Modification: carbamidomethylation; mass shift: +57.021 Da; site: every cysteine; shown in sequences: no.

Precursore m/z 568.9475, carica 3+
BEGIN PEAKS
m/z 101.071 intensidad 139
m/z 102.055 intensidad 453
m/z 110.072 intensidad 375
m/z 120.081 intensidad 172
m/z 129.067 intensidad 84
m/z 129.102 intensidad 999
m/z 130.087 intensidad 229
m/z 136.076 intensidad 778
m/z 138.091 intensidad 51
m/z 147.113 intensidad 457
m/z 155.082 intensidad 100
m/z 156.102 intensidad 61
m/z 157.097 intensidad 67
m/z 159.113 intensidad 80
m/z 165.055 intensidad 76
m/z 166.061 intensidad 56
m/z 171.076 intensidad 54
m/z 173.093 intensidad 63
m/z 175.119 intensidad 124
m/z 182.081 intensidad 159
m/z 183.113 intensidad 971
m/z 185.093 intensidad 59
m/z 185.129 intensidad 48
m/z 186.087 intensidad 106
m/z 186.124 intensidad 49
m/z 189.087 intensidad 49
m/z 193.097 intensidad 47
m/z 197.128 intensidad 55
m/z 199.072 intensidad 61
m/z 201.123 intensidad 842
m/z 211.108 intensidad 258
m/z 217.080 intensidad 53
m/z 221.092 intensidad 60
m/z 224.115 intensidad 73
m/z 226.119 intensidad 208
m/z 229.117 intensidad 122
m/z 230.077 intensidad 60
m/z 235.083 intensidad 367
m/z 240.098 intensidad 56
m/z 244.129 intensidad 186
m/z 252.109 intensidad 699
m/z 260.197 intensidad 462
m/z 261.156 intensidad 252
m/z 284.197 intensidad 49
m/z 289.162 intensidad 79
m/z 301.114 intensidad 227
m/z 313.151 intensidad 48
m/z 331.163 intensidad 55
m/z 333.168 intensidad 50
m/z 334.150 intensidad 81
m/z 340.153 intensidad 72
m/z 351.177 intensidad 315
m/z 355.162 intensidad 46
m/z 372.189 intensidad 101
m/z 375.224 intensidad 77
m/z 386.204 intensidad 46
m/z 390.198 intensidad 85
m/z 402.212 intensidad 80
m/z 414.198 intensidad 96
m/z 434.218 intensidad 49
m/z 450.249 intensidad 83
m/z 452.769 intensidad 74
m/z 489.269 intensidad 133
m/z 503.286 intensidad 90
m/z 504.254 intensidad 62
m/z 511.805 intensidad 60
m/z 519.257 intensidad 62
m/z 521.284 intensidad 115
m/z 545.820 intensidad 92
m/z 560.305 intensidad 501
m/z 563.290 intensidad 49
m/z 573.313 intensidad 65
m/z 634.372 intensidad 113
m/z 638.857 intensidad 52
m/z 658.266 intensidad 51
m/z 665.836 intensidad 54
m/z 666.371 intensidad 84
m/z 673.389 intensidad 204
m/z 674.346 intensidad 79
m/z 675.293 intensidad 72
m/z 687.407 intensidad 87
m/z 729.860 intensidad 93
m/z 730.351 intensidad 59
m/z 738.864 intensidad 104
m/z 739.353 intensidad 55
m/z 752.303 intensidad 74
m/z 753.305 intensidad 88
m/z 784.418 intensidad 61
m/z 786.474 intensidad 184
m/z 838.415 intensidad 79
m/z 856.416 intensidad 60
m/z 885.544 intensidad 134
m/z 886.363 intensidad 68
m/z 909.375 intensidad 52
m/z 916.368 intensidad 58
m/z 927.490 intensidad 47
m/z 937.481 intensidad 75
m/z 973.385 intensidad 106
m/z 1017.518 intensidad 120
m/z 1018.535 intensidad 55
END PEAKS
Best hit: EVESDKSEQIANDIK
Conf.: 99%
Could also be: none found
Mods: none
Molecular formula: C70H117N19O30
Error: -0.4 ppm
Cleavages seen: 10 of 14
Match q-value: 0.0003
Residues whose order the peaks leave open: E1-V2, S4-D5, S7-Q9
Peak assignments:
101.07 → immonium Q
102.06 → a1
129.10 → y1-H2O
130.09 → y1-NH3
147.11 → y1
201.12 → a2
211.11 → b2-H2O
229.12 → b2
260.20 → y2
301.11 → internal AND
313.15 → internal SDK-H2O
331.16 → internal SDK
340.15 → b3-H2O
375.22 → y3
414.20 → internal IAND
489.27 → y4
560.31 → y5
573.31 → y10++
673.39 → y6
674.35 → y12++
729.86 → y13-H2O++
730.35 → y13-NH3++
738.86 → y13++
784.42 → y7-NH3
1017.52 → y9

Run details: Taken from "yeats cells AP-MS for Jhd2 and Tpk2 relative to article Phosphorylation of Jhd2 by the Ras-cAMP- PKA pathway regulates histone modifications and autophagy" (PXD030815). Species: Saccharomyces cerevisiae. Recorded for this sample: material: affinity-purified protein complexes from cell lysate; medium: YPD rich medium; time: grown to OD600 1.0; extract: anti-FLAG or IgG bead affinity purification, on-bead trypsin digest. Digest: trypsin. For these measurements the instrument was Q Exactive HF and fragmentation was done by HCD.